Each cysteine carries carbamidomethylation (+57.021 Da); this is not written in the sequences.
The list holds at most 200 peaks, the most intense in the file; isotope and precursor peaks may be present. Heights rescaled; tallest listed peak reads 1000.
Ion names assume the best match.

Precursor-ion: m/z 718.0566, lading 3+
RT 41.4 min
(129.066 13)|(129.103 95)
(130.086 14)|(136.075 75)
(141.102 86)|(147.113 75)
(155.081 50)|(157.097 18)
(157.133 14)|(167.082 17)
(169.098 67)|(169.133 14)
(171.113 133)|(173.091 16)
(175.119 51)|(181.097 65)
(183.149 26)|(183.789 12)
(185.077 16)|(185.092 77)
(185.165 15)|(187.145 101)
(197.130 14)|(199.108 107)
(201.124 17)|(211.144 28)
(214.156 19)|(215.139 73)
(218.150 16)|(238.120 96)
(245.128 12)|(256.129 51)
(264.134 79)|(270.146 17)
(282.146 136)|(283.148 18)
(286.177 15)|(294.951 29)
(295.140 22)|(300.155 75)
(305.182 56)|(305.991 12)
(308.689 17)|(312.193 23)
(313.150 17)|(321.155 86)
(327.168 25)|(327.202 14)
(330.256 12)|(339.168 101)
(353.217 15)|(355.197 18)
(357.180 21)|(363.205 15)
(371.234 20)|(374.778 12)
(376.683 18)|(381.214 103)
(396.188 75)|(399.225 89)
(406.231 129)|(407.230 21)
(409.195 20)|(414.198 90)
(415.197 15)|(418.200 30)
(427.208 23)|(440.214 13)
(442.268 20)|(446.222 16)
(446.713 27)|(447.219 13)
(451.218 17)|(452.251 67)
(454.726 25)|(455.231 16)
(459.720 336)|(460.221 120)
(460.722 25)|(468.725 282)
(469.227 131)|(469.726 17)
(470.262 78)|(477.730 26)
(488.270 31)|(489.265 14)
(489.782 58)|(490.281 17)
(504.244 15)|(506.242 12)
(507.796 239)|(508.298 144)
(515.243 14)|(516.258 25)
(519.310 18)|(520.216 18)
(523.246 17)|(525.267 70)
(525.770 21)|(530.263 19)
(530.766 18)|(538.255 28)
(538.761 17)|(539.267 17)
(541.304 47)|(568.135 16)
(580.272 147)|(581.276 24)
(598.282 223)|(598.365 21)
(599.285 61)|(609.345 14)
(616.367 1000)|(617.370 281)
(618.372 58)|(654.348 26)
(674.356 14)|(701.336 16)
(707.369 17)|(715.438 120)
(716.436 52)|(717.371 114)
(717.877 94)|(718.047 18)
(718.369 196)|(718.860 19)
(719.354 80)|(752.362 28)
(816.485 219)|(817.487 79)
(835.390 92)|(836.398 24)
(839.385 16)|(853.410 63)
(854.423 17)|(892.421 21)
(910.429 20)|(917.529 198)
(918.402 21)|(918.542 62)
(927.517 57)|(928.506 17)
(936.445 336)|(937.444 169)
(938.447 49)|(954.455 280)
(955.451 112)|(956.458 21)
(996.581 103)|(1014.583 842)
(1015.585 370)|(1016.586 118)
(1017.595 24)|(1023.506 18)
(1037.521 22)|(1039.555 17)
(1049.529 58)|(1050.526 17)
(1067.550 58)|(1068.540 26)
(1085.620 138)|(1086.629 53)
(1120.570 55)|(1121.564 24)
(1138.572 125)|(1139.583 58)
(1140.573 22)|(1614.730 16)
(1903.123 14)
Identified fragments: 147.11 y1 +K, 218.15 y2 +A, 305.18 y3 +S, 406.23 y4 +T, 519.31 y5 +I, 616.37 y6 +P, 308.69 y6²⁺, 715.44 y7 +V, 816.49 y8 +T, 917.53 y9 +T, 1014.58 y10 +P, 507.80 y10²⁺, 1085.62 y11 +A, 169.10 b2 +PA, 327.17 b4 +GT, 414.20 b5 +S, 598.28 b7 +PS, 752.36 b9 +PG, 853.41 b10 +T, 954.46 b11 +T, 1067.55 b12 +L, 1138.57 b13 +A, 129.10 y1-H2O, 130.09 y1-NH3, 201.12 y2-NH3, 598.37 y6-H2O, 996.58 y10-H2O, 396.19 b5-H2O, 580.27 b7-H2O, 835.39 b10-H2O, 936.45 b11-H2O, 1049.53 b12-H2O, 1120.57 b13-H2O, 141.10 a2, 129.07 int(AG), 155.08 int(PG), 157.10 int(SP-CO), 167.08 int(SP-H2O), 169.13 int(VP-CO), 171.11 int(PT-CO), 181.10 int(PT-H2O), 183.15 int(PI-CO), 185.09 int(SP), 187.15 int(TL-CO), 197.13 int(VP), 199.11 int(PT), 211.14 int(PI), 215.14 int(TL), 238.12 int(PGT-H2O), 256.13 int(PGT), 264.13 int(PSP-H2O), 270.15 int(APT), 282.15 int(PSP), 286.18 int(TLA), 300.16 int(PTT), 312.19 int(PIT), 339.17 int(PSPG), 357.18 int(PGTT), 399.23 int(PTTV), 440.21 int(PSPGT), 470.26 int(PGTTL), 283.15 int(PSP) iso1, 407.23 y4 iso1, 415.20 b5 iso1, 508.30 y10²⁺ iso1, 581.28 b7-H2O iso1, 599.29 b7 iso1, 617.37 y6 iso1, 618.37 y6 iso2, 716.44 y7 iso1, 817.49 y8 iso1, 836.40 b10-H2O iso1, 937.44 b11-H2O iso1, 938.45 b11-H2O iso2, 955.45 b11 iso1, 956.46 b11 iso2, 1015.59 y10 iso1, 1016.59 y10 iso2, 1017.60 y10 iso3, 1050.53 b12-H2O iso1, 1086.63 y11 iso1, 1121.56 b13-H2O iso1, 1139.58 b13 iso1
Leading candidate: PAGTSPSPGTTLAPTTVPITSAK (99%)
Modifications: none; Elemental formula: C94H158N24O33; Error: +2.6 ppm; Bonds covered: 18 of 22; Taxon: Homo sapiens; Termini: one end was not made by the enzyme; Stretches of unproven order: P1-A2, G3-T4, P6-S7, P8-G9

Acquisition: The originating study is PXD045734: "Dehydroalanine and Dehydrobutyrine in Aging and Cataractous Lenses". Species sampled: Homo sapiens. Sample details: material: lens fiber cells; extract: urea-insoluble fraction; lens region: cortex. The sample was digested using trypsin. Acquired on Q Exactive with HCD.